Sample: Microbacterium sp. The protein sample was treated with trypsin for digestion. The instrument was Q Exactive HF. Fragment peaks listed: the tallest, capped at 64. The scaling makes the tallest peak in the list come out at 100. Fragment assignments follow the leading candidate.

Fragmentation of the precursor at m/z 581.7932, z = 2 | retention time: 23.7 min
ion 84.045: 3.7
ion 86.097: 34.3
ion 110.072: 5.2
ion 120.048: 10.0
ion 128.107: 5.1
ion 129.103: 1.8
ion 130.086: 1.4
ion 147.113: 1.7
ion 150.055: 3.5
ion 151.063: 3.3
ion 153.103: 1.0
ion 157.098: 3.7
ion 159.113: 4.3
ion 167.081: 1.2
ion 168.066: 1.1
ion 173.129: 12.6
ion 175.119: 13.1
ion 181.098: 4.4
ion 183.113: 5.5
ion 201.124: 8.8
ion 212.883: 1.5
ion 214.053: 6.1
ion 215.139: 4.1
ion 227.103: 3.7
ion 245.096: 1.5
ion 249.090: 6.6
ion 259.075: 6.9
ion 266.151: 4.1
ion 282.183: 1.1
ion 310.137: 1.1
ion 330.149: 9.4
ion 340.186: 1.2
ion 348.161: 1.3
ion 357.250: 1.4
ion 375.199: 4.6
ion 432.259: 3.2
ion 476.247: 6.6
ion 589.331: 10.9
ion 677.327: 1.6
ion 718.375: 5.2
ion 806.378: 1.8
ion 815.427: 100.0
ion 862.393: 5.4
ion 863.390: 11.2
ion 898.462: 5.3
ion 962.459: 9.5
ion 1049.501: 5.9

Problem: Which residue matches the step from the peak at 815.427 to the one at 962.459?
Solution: Taking the difference yields 147.032, in agreement with methionine (M) with oxidation, residue mass 147.035.

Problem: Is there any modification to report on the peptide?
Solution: Yes, the following: oxidation on M3.

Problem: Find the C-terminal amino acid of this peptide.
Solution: R (arginine).

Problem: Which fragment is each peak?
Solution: y1 +R at 175.119 | y3 +AE at 375.199 | y4 +T at 476.247 | y5 +L at 589.331 | y6 +E at 718.375 | y7 +P at 815.427 | y8 +M(+15.99) at 962.459 | b2 +VT at 201.124 | b3 +M(+15.99) at 348.161 | y8-CH4SO at 898.462 | b2-H2O at 183.113 | b3-H2O at 330.149 | a2 at 173.129 | LT internal at 215.139 | PE internal at 227.103 | M(+15.99)P internal at 245.096 | TM(+15.99) internal at 249.090 | PEL internal at 340.186 | immonium E-H2O at 84.045 | immonium L/I at 86.097

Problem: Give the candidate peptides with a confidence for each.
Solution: VTM(+15.99)PELTAER
P(correct): 99%

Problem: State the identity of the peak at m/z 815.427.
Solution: Ion: y7. m/z: 815.427. Corresponds to the last 7 residues (PELTAER), charge 1+.